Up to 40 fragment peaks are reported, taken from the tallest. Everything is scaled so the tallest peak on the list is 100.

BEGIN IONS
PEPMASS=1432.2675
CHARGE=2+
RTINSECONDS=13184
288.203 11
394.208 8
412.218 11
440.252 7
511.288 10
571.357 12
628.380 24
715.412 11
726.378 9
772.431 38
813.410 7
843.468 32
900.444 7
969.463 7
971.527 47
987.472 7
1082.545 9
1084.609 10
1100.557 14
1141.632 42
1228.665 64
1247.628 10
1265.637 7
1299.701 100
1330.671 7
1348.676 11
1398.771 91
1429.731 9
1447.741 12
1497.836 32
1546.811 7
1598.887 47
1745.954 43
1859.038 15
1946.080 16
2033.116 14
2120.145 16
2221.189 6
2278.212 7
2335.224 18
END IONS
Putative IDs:
- VSVATAGGTSSSLFTVVASGIQAGSGPSVIR (prob. 0.99)
Modified residues: none
Formula: C123H207N35O43
Calculated mass: 2862.5087 Da
Mass error: +4.1 ppm
Backbone bonds with an ion: 22 of 30
Measured neutral mass: 2862.520 Da
Fragment matches:
- y14, 1299.70
- y15, 1398.77
- y13, 1228.67
- y17, 1598.89
- y10, 971.53
- y18, 1745.95
- y12, 1141.63
- y8, 772.43
- y16, 1497.84
- y9, 843.47
- y6, 628.38
- y25, 2335.22
- y22, 2120.15
- y20, 1946.08
- y19, 1859.04
- y21, 2033.12
- b13-H2O, 1100.56
- y5, 571.36
- b16-H2O, 1447.74
- y7, 715.41
- b15-H2O, 1348.68
- y2, 288.20
- y11, 1084.61
- b14-H2O, 1247.63
- b6-H2O, 511.29
- b9-H2O, 726.38
- b14, 1265.64
- b17-H2O, 1546.81
- y24, 2278.21
- b10-H2O, 813.41
- b11-H2O, 900.44
- b5-H2O, 440.25
- b12-H2O, 987.47
- y23, 2221.19

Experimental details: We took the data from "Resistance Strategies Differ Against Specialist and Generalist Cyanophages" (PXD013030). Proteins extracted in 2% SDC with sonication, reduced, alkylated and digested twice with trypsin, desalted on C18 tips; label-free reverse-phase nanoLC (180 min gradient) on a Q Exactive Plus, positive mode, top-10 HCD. Experimental condition: organism: Synechococcus; treatment: cyanophage infection. Proteins were proteolysed with trypsin. Fragmentation = HCD.